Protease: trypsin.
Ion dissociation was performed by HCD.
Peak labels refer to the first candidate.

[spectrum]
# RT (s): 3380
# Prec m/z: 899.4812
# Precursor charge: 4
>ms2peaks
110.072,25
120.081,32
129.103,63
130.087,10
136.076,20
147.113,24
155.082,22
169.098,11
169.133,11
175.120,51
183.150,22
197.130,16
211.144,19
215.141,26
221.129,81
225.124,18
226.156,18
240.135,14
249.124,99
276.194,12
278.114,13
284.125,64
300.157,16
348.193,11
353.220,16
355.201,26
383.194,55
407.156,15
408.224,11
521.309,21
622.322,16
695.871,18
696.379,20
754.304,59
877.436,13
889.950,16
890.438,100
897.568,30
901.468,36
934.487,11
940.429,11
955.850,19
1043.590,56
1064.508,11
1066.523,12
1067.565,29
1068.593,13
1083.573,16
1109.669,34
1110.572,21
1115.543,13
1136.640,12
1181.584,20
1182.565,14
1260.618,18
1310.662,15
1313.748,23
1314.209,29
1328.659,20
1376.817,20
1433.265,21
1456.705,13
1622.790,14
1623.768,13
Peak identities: 120.081 Imm-F | 129.103 y1-H2O | 130.087 y1-NH3 | 147.113 y1 | 221.129 a2 | 240.135 int PAA | 249.124 b2 | 284.125 int PGE | 348.193 b3 | 355.201 int EPK | 383.194 int VPGE | 955.850 y27(3+) | 1109.669 y10 | 1376.817 y13 | 1433.265 y27(2+)
ID: TFVPGEVPAAPEEPKEDEAPKPVAPTPEQIIAIK (weak)